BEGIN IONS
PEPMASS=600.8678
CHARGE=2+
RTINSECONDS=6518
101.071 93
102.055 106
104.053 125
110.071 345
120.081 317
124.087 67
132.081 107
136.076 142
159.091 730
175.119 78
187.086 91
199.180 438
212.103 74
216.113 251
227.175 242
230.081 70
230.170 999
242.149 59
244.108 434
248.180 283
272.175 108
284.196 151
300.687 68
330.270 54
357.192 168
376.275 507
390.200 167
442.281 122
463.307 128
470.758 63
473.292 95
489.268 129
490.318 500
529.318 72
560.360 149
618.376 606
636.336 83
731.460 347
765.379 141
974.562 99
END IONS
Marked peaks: 376.275 -> y1 +K[+229.1629], 490.318 -> y2 +N, 618.376 -> y3 +Q, 731.460 -> y4 +I, 974.562 -> y6 +GW, 227.175 -> b2 +LL, 284.196 -> b3 +G, 473.292 -> y2-NH3, 199.180 -> a2, 216.113 -> internal GW-CO, 242.149 -> internal IQ, 244.108 -> internal GW, 357.192 -> internal LGW, 101.071 -> imm. Q, 159.091 -> imm. W, 230.170 -> tag ion
Proposed peptide: LLGWIQNK[+229.1629] (confident, 99%)
Precursor mass error: -1.6 ppm | Cleavages seen: 6 of 7 | Neutral mass: 1199.721 Da

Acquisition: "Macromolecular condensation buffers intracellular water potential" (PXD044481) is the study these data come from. The analysed material came from Mus musculus. Sample details: material: primary lung fibroblasts; tmt channels: control, hypoosmotic, hyperosmotic, low temperature, high temperature (duplicates) mixed in one run. The protease here was trypsin. How were the spectra acquired? On Q Exactive, using HCD.